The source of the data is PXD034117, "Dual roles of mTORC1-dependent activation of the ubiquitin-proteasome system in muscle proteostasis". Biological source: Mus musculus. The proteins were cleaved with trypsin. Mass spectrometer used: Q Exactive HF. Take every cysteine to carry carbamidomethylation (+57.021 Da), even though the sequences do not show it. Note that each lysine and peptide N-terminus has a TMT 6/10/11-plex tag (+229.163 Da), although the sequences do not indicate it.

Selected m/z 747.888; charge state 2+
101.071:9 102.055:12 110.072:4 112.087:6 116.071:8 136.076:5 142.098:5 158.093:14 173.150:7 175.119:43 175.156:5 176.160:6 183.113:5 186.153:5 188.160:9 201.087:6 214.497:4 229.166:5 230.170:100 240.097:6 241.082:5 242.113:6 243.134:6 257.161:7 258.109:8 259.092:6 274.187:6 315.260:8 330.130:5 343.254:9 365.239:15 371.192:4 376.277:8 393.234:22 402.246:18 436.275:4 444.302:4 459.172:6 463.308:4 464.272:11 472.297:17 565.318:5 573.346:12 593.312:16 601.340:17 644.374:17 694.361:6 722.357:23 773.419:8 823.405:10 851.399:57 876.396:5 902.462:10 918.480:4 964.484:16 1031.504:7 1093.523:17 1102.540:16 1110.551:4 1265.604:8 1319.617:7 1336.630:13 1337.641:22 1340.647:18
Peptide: YAEEELEQVR
Reliability: 99%
Runners-up: none close
Modified residues: only the fixed ones | Calculated mass: 1493.7565 Da | Backbone bonds with an ion: 9 of 9 | Neutral mass: 1493.761 Da
Marked peaks: tag ion 230.170, b5 851.399, y1 175.119, b4 722.357, b1 393.234, y3 402.246, b7 1093.523, y5 644.374, b6 964.484, y9 1102.540, b3 593.312, a1 365.239, y1-NH3 158.093, E immonium 102.055, b2 464.272, a5 823.405, y7 902.462, Q immonium 101.071, internal EQ 258.109, y6 773.419, y8 1031.504, y2-NH3 257.161, internal EQ-H2O 240.097, internal EE 259.092, internal AEEE 459.172, R-NH3 immonium 112.087, y2 274.187, internal EL 243.134, internal AE 201.087, a4 694.361, internal AEE 330.130, internal EE-H2O 241.082, a3 565.318, Y immonium 136.076, a2 436.275, internal LEQ 371.192